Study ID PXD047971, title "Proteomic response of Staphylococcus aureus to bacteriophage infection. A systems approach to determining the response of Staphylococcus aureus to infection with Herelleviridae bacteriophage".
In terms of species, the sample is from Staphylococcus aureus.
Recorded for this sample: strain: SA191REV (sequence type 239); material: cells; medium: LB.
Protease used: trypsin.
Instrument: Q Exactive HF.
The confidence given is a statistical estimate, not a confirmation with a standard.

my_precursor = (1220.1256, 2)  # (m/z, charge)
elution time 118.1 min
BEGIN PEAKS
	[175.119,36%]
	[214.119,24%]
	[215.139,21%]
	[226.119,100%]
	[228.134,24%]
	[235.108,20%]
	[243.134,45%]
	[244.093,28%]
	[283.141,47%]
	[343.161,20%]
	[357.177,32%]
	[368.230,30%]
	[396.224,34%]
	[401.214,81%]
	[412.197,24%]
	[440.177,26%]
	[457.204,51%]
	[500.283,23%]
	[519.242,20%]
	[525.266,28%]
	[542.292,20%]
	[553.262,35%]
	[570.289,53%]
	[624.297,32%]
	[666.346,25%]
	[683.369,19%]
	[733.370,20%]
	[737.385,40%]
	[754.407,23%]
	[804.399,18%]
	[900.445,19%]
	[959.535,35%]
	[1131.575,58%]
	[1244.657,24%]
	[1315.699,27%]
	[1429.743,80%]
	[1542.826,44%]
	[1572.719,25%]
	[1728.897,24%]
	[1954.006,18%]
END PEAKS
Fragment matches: 175.119 -> y1, 401.214 -> y3, 500.283 -> y4, 959.535 -> y8, 1131.575 -> y10, 1244.657 -> y11, 1315.699 -> y12, 1429.743 -> y13, 1542.826 -> y14, 1728.897 -> y15, 1954.006 -> y17, 243.134 -> b2, 215.139 -> a2, 357.177 -> internal-ALGD, 396.224 -> internal-QAVP, 412.197 -> internal-PQW
Putative IDs:
- LEDQPQWINALGDFIQAVPER: about even
- LEDQPQWLNALGDFIQAVPER: about even
Leucine and isoleucine cannot be told apart here.
Measured neutral mass: 2438.237 Da